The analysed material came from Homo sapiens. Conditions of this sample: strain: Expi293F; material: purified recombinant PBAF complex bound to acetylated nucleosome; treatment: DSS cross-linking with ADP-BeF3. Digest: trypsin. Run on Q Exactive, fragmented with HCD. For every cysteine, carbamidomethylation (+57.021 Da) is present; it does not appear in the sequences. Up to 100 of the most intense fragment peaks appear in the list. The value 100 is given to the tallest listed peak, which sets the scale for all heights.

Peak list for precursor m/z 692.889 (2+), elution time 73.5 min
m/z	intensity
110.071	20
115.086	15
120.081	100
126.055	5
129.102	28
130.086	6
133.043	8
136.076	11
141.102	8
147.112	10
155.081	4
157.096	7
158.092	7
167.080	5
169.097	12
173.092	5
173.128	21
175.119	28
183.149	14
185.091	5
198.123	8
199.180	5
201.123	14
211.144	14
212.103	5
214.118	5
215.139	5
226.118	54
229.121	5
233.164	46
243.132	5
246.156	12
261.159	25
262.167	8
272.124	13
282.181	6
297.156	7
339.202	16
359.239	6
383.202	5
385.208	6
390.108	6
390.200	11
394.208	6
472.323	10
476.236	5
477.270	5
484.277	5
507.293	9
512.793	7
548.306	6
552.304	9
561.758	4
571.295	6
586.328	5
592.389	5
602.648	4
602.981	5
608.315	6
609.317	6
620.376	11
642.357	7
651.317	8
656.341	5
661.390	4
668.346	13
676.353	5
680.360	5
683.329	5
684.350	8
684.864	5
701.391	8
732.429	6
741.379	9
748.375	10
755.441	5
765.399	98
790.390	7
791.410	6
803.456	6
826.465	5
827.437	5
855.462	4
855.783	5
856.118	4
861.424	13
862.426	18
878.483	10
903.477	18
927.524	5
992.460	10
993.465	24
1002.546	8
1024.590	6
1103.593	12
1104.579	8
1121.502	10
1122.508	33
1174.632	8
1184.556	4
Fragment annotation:
ion	m/z
y1 +R	175.119
y2 +A	246.156
y5 +PNN	571.295
y6 +P	668.346
y7 +P	765.399
y7++	383.202
y8 +I	878.483
y10 +PQ	1103.593
y10++	552.304
y11 +A	1174.632
b2 +LP	211.144
b3 +A	282.181
b5 +PQ	507.293
b6 +I	620.376
y1-NH3	158.092
y6-NH3	651.317
y7-NH3	748.375
a2	183.149
internal APQ	297.156
internal PQI	339.202
internal PAPQ	394.208
Putative peptide: LPAPQIPPPNNAR
Confidence: 99%
Modified residues: none; Theoretical neutral mass: 1383.7623 Da; Bonds covered: 8 of 12; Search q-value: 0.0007; Protein's organism: Homo sapiens; Measured neutral mass: 1383.763 Da; Specificity: one end was not made by the enzyme; Residues the ladder does not order: L1-P2, P4-Q5, P9-N11